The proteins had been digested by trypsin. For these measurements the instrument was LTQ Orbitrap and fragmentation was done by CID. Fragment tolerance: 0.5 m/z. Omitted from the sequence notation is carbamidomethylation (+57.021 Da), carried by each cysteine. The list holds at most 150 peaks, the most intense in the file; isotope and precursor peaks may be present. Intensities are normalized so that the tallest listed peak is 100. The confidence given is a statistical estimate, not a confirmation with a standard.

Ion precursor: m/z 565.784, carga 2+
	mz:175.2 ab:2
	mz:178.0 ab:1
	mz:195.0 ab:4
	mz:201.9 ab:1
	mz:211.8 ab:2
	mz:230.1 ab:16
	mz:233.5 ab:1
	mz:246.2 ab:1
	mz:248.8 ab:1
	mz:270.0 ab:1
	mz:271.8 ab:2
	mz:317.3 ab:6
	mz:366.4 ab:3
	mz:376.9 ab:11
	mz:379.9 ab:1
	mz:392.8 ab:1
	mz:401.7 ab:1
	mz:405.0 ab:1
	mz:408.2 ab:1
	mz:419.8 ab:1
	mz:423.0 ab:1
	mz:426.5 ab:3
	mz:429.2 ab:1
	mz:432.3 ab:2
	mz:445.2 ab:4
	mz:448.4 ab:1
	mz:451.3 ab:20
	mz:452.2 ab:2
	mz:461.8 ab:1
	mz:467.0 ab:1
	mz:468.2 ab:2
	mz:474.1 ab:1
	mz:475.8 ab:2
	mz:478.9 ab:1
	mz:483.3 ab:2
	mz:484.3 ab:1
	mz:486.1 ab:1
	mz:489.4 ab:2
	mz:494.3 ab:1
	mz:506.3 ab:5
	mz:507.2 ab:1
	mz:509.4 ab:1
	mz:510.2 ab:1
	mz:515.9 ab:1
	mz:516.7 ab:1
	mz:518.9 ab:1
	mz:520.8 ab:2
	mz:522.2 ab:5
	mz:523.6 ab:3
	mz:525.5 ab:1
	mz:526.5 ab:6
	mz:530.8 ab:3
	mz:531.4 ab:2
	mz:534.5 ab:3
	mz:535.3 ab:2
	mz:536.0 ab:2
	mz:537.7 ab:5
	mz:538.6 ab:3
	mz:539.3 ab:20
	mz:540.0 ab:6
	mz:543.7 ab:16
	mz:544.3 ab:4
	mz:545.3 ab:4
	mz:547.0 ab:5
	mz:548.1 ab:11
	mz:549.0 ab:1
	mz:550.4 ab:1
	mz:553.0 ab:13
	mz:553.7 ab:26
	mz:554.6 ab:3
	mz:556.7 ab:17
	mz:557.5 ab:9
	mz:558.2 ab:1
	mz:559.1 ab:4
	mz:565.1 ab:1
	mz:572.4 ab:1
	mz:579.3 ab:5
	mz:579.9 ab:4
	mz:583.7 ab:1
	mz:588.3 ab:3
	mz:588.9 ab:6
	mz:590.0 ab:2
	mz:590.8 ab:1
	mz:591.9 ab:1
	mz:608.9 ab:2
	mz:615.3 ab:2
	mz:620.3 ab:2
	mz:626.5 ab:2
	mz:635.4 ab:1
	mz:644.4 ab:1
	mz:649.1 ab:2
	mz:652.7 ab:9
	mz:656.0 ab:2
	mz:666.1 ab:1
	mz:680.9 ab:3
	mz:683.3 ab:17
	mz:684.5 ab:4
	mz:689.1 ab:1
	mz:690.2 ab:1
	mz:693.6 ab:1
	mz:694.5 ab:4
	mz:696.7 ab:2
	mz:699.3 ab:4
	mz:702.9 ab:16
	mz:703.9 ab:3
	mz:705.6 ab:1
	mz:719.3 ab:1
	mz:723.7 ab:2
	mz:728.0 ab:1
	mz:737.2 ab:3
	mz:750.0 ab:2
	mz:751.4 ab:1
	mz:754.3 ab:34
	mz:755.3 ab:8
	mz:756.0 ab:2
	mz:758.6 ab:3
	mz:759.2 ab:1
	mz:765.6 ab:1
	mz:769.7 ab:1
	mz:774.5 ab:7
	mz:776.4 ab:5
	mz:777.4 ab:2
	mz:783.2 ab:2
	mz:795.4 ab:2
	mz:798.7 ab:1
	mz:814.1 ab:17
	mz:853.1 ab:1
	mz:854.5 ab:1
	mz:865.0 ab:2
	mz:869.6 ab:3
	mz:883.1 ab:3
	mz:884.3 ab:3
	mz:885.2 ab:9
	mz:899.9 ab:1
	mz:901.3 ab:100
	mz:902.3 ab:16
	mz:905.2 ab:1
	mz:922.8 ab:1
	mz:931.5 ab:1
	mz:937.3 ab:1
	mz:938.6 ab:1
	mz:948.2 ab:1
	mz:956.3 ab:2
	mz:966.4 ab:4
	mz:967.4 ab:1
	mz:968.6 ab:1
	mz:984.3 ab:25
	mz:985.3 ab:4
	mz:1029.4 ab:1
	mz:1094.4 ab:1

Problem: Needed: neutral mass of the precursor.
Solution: Evaluating 2 × (m/z − 1.00728) gives 1129.553 Da.

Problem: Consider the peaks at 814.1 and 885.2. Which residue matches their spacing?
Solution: A difference of 71.1 is observed; it matches alanine (A), residue mass 71.0.

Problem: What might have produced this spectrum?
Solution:
  TQFANHDAVK (confidence 0.99)

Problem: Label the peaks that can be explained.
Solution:
- y6, 683.3
- y7, 754.3
- y8, 901.3
- y8(2+), 451.3
- b2, 230.1
- b3, 376.9
- b6, 699.3
- b7, 814.1
- b8, 885.2
- b9, 984.3
- y7-17, 737.2
- y8-17, 884.3
- b9-18, 966.4
- parent-18(2+), 556.7
- y6 M+1, 684.5
- y7 M+1, 755.3
- y8 M+1, 902.3
- b9-18 M+1, 967.4
- b9 M+1, 985.3

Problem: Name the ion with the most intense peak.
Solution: The peak at m/z 901.3 is assigned to y8, which represents the last 8 residues (FANHDAVK), charge 1+.

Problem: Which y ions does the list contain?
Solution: y6, y7 and y8.